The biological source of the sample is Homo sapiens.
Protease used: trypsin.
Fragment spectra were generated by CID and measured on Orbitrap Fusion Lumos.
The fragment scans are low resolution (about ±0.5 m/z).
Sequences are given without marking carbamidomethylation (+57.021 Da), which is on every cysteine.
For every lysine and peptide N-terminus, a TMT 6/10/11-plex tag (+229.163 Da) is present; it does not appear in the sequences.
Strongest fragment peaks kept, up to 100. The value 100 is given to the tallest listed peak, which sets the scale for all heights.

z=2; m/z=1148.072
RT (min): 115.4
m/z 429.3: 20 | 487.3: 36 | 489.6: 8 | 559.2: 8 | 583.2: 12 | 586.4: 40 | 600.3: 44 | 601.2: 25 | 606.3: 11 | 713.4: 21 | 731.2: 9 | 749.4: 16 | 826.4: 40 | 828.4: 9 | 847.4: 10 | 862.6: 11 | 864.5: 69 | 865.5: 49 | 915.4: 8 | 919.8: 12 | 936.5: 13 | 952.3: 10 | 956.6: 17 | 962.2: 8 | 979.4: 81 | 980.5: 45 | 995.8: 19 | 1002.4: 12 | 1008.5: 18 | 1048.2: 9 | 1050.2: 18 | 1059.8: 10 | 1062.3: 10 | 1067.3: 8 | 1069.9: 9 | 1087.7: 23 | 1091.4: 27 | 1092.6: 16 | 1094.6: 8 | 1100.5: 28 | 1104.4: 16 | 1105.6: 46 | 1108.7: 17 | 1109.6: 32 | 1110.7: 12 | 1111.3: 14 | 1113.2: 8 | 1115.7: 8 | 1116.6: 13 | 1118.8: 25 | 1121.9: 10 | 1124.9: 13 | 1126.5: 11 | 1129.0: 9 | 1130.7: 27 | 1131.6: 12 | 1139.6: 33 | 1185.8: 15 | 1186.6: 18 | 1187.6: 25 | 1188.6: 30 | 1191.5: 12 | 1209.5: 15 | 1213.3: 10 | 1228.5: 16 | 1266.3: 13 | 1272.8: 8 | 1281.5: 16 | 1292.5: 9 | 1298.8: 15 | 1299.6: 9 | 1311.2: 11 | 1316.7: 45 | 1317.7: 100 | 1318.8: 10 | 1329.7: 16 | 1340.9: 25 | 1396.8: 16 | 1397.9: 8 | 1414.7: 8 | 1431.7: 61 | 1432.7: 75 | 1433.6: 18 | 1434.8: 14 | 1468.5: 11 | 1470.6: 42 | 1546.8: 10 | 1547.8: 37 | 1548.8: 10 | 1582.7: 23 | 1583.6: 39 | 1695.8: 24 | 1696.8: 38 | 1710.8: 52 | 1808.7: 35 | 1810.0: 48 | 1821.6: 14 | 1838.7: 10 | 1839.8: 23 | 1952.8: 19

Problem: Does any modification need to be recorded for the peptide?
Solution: No modifications to list.

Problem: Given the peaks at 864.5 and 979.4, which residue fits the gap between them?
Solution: The gap equals 114.9 and corresponds to aspartate (D), which has a residue mass of 115.0.

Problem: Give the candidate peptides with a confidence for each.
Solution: NLEYDDETMELILPSGAR
Est. probability: 0.99
Could also be: n/a

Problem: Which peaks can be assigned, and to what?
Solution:
429.3 → a2
487.3 → y5
583.2 → y6-NH3
586.4 → b3
600.3 → y6
713.4 → y7
749.4 → b4
826.4 → y8
847.4 → b5-NH3
864.5 → b5
865.5 → b5 iso1
962.2 → b6-NH3
979.4 → b6
980.5 → b6 iso1
1091.4 → b7-NH3
1092.6 → b7-NH3 iso1
1108.7 → b7
1187.6 → y11
1191.5 → b8-H2O
1209.5 → b8
1316.7 → y12
1414.7 → y13-NH3
1431.7 → y13
1546.8 → y14
1582.7 → b11
1695.8 → b12
1808.7 → b13
1838.7 → y16

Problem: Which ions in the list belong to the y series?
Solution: y5, y6, y7, y8, y11, y12, y13, y14 and y16.